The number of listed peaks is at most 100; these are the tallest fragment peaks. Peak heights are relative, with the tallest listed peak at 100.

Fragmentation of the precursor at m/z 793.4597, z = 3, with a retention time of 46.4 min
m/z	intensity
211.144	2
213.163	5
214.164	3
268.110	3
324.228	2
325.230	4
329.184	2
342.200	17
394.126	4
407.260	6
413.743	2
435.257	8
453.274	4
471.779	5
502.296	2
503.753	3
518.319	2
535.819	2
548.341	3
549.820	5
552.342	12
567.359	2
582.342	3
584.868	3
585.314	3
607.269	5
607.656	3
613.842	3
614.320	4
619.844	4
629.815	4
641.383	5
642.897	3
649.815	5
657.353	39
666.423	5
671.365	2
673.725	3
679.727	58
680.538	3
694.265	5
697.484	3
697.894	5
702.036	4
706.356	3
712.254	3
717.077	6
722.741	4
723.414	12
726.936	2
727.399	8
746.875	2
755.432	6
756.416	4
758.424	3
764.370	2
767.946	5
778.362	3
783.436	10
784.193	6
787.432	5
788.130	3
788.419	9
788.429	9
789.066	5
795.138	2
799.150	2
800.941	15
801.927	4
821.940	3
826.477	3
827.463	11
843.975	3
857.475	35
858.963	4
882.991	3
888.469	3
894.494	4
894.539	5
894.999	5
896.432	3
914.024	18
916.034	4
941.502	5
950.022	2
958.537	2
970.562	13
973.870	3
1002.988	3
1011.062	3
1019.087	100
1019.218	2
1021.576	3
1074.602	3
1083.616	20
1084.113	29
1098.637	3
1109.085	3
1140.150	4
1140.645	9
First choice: VLEPLIIFIRDEIAVPNIGEK - 99%
Modified residues: none | Molecular formula: C111H184N26O31 | Calculated monoisotopic mass: 2377.3621 Da | Precursor mass error: -2.0 ppm | Neutral mass: 2377.357 Da
Annotated peaks: PL internal (211.14); b2 (213.16); PLI internal (324.23); y6(2+) (329.18); b3 (342.20); b5 (552.34); y6 (657.35); y18(3+) (679.73); y19(3+) (722.74); y13(2+) (727.40); y7 (756.42); b13-NH3(2+) (767.95); y14(2+) (800.94); y8 (827.46); y15(2+) (857.48); y16(2+) (914.02); b17-NH3(2+) (958.54); y17(2+) (970.56); y18(2+) (1019.09); y19-H2O(2+) (1074.60); y19(2+) (1083.62); y19(2+) isotope (1084.11); y20(2+) (1140.15); y20(2+) isotope (1140.65)

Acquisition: Source species: Flavobacterium sp. F52. Conditions of this sample: strain: DSM2064 (UW101); material: whole cells; medium: minimal A medium with xyloglucan. Digestion was done with trypsin. Instrument = Orbitrap Fusion.